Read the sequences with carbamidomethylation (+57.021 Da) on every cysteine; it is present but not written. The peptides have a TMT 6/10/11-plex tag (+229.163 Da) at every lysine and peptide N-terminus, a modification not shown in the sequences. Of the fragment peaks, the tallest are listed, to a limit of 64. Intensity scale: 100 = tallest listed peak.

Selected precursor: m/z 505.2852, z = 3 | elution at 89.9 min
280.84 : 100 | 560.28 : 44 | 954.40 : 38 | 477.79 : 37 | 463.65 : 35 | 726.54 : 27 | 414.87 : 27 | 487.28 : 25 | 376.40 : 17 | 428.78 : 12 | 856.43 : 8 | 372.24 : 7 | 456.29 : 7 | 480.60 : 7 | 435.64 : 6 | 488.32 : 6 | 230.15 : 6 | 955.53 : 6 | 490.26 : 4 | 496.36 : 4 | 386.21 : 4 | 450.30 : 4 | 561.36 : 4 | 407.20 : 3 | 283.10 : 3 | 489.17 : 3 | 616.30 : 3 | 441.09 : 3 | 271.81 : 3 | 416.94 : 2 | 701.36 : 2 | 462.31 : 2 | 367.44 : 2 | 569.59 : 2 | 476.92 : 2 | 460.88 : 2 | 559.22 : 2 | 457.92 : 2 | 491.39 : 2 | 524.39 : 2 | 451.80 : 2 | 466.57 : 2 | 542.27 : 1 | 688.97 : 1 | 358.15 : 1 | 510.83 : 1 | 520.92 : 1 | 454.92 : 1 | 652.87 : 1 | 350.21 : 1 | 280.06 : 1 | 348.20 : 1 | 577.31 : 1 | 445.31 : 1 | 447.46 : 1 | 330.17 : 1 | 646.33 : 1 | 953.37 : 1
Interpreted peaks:
| m/z | ion |
|---|---|
| 376.40 | y1 |
| 463.65 | y2 |
| 560.28 | y3 |
| 280.84 | y3(2+) |
| 954.40 | b6 |
| 477.79 | b6(2+) |
| 476.92 | y7-H3PO4(2+) |
| 726.54 | b4-H2O |
| 372.24 | b5-H3PO4(2+) |
| 856.43 | b6-H3PO4 |
| 428.78 | b6-H3PO4(2+) |
| 561.36 | y3 13C |
| 955.53 | b6 13C |
Potential peptides: {"SFIS(ph)PIPSK": "firm"}
PTMs: phosphorylation on S4; Chemical formula: C62[13C]8H115N12[15N]2O20P; Error: -1.4 ppm; Bonds covered: 3 of 8; Source protein: Transcription factor 20 (TCF20, Q9UGU0); Neutral mass: 1512.834 Da; Order not fixed by the main ion series: S1-I6

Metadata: Sample: Homo sapiens. Sample conditions: strain: HEK293T; material: cells; extract: phosphopeptide enrichment (Fe-NTA); fraction: 1. Proteins were cut into peptides with trypsin. Mass spectrometer: Orbitrap Fusion Lumos. Fragmentation method: CID. Low-resolution MS/MS; allow 0.5 m/z on fragment masses.